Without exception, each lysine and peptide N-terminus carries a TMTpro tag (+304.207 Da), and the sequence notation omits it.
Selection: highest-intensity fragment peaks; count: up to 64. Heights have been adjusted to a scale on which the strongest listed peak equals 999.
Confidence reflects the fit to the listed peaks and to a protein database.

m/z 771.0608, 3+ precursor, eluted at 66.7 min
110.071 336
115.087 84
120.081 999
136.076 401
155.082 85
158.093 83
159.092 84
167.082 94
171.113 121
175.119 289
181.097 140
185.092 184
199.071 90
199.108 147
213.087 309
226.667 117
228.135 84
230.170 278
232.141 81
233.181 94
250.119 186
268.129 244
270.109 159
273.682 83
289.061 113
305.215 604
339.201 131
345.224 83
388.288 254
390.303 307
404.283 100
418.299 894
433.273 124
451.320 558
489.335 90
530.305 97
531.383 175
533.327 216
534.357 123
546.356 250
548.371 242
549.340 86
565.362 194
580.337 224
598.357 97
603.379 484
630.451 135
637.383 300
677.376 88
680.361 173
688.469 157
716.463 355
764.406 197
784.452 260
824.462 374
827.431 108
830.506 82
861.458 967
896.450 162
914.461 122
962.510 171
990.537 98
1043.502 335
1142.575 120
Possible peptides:
* LQGINCGPDFTPSFANLGR	99%
Formula: C96[13C]7H160N26[15N]2O30S
Calculated mass: 2310.1751 Da
Precursor mass error: -6.3 ppm
Share of listed intensity explained: 45%
Bonds covered: 14 of 18
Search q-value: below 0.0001
From protein: Eukaryotic translation initiation factor 4 gamma 1 (EIF4G1, Q04637)
Location: 657-675
Taxon: Homo sapiens
Precursor neutral mass: 2310.161 Da
What each peak is:
110.071 336 unassigned
115.087 84 unassigned
120.081 999 immonium F
136.076 401 unassigned
155.082 85 unassigned
158.093 83 y1-NH3
159.092 84 unassigned
167.082 94 unassigned
171.113 121 unassigned
175.119 289 y1
181.097 140 unassigned
185.092 184 unassigned
199.071 90 unassigned
199.108 147 unassigned
213.087 309 unassigned
226.667 117 unassigned
228.135 84 unassigned
230.170 278 unassigned
232.141 81 y2
233.181 94 unassigned
250.119 186 unassigned
268.129 244 unassigned
270.109 159 int(GPD)
273.682 83 unassigned
289.061 113 unassigned
305.215 604 cleaved tag
339.201 131 unassigned
345.224 83 y3
388.288 254 unassigned
390.303 307 a1
404.283 100 unassigned
418.299 894 b1
433.273 124 unassigned
451.320 558 unassigned
489.335 90 unassigned
530.305 97 y5
531.383 175 unassigned
533.327 216 unassigned
534.357 123 unassigned
546.356 250 b2
548.371 242 unassigned
549.340 86 unassigned
565.362 194 unassigned
580.337 224 unassigned
598.357 97 unassigned
603.379 484 b3
630.451 135 unassigned
637.383 300 unassigned
677.376 88 y6
680.361 173 unassigned
688.469 157 a4
716.463 355 b4
764.406 197 y7
784.452 260 unassigned
824.462 374 unassigned
827.431 108 unassigned
830.506 82 b5
861.458 967 y8
896.450 162 unassigned
914.461 122 unassigned
962.510 171 y9
990.537 98 b7
1043.502 335 unassigned
1142.575 120 unassigned

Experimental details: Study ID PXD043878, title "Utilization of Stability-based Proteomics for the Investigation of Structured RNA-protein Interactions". Taxon: Homo sapiens. Experimental condition: strain: LNCaP; material: nuclear lysate. Proteolysis: trypsin. Instrument = Orbitrap Exploris 480; fragmentation = HCD.